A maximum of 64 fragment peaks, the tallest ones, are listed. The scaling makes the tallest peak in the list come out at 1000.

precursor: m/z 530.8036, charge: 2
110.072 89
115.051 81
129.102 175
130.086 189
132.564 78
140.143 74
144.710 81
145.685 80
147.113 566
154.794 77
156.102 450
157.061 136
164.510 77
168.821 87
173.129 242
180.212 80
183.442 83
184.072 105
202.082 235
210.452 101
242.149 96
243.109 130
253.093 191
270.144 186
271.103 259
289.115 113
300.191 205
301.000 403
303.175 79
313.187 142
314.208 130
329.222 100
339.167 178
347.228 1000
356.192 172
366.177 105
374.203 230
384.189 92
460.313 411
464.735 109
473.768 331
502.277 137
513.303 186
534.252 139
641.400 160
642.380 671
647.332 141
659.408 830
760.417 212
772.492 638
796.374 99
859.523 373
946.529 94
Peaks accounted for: {"y1+ +K": 147.113, "y2+ +K(lac)": 347.228, "y3+ +I": 460.313, "y5+ +QA": 659.408, "y6+ +L": 772.492, "y7+ +S": 859.523, "b2+ +GG": 115.051, "b3+ +S": 202.082, "b4+ +S": 289.115, "y1-H2O+": 129.102, "y1-NH3+": 130.086, "y5-NH3+": 642.380, "b3-H2O+": 184.072, "b4-H2O+": 271.103, "b5-H2O+": 384.189, "int. LQ": 242.149, "int. LQA": 313.187, "int. IK(lac)": 314.208, "int. QAIK(lac)": 513.303}
Possible peptides:
* GGSSLQAIK(lac)K (high)
Mods: lactylation on K9
Chemical formula: C45H81N13O16
Monoisotopic mass: 1059.5924 Da
Mass error: +0.2 ppm
Neutral mass: 1059.593 Da
Order not fixed by the main ion series: Q6-A7

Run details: Organism: Frankliniella sp. BIOUG14947-G11. Conditions of this sample: material: whole insect; extract: anti-lactyllysine immunoaffinity enrichment. Protein cleavage by trypsin. The instrument was Q Exactive HF, and the fragmentation method was HCD.